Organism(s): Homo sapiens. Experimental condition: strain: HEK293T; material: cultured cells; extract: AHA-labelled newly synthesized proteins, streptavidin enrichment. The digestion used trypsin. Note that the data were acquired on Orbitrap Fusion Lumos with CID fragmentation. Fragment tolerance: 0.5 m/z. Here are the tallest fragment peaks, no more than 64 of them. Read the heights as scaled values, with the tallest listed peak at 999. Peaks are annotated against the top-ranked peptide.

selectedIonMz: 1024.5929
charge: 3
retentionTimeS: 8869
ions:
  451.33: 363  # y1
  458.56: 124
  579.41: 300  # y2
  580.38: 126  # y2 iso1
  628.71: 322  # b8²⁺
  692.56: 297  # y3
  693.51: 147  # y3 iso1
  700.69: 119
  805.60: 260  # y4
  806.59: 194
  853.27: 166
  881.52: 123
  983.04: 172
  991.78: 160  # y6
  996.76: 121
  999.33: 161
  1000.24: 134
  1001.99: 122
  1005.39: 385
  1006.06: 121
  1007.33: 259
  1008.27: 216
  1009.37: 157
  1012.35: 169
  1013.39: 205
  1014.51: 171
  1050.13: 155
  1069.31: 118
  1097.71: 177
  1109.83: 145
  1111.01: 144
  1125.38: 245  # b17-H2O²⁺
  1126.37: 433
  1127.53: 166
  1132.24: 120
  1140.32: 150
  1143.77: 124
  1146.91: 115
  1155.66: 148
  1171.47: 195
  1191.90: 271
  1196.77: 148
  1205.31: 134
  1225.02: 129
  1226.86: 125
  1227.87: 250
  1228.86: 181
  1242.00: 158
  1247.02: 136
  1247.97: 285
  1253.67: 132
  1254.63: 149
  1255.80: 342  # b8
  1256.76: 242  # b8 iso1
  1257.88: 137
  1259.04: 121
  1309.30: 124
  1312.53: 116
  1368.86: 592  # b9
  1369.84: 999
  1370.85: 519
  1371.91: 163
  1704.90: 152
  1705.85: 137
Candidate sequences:
  [TMTpro]-IQQQIVQLLPDSSYYSVLLQK[TMTpro]: high
Calculated monoisotopic mass: 3070.7564 Da
Matched intensity: 26%
Bonds covered: 7 of 20
Protein: Importin-8 (IPO8, O15397)
Residues: 182-202
Organism: Homo sapiens
Precursor neutral mass: 3070.757 Da